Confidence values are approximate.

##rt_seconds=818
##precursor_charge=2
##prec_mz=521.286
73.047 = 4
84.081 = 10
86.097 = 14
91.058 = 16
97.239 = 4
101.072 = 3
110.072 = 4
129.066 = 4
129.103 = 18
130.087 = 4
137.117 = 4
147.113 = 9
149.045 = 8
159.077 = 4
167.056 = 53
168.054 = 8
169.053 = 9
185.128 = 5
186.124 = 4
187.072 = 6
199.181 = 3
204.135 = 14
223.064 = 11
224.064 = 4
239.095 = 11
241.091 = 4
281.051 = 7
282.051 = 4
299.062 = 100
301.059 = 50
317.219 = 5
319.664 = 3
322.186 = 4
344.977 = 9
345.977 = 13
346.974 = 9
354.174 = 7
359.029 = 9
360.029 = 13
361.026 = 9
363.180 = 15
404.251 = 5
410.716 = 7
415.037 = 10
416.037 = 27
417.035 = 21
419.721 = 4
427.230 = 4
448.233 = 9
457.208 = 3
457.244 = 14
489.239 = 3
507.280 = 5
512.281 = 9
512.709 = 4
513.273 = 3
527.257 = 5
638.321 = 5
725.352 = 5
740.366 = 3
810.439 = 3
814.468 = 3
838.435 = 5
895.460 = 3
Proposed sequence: RAAAHMSLGK (confident)
Modified residues: none
Species: Drosophila melanogaster
Precursor neutral mass: 1040.557 Da
Annotated peaks:
ion	m/z
y1	147.11
y2	204.14
y3	317.22
y4	404.25
b5	507.28
b6	638.32
b6++	319.66
b7	725.35
b7++	363.18
b8	838.44
b8++	419.72
b9	895.46
b9++	448.23
y1-H2O	129.10
y1-NH3	130.09
y2-H2O	186.12
b7-H2O++	354.17
b8-H2O++	410.72
a8	810.44
precursor-H2O++	512.28
Imm-K-NH3	84.08
Imm-L/I	86.10
Imm-H	110.07

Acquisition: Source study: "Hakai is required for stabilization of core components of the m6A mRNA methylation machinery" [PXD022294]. This sample is of Drosophila melanogaster origin. Experimental condition: strain: S2R+; material: cells; silac mix: Hakai knockdown (heavy) vs lacZ control knockdown (light), forward. Protease: trypsin. MS/MS on Q Exactive Plus, fragmentation by HCD.